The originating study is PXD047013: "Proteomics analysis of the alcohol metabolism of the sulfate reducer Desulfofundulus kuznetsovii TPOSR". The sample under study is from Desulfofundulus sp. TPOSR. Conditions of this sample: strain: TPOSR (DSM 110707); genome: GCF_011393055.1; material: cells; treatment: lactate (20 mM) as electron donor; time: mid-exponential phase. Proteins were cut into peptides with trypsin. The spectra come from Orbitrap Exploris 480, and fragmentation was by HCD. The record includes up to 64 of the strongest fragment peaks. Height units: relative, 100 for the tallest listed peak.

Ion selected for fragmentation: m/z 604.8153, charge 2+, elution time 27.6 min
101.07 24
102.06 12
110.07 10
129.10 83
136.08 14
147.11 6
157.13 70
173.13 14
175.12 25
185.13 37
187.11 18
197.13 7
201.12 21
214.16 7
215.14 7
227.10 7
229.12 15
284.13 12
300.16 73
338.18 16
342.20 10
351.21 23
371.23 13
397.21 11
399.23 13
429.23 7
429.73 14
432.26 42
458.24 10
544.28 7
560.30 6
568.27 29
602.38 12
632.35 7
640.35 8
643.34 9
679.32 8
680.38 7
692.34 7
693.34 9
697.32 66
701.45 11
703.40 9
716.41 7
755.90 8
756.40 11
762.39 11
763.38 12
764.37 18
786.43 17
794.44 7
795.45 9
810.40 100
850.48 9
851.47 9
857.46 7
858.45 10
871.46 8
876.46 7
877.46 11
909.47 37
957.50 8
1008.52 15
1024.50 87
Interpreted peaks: [(175.12, "y1"), (338.18, "y2"), (568.27, "y4"), (697.32, "y5"), (810.40, "y6"), (909.47, "y7"), (1024.50, "y8"), (185.13, "b2"), (300.16, "b3"), (399.23, "b4"), (157.13, "a2"), (371.23, "a4"), (201.12, "internal-LD-CO"), (229.12, "internal-LD"), (102.06, "imm E"), (136.08, "imm Y")]
Matches: {"ALDVLETEYR": 0.99}
Modified residues: none; Monoisotopic mass: 1207.6085 Da; Mass error: +6.3 ppm; Intensity explained: 51%; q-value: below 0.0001; From protein: Transcription-repair-coupling factor (mfd, A0A1M6CV86)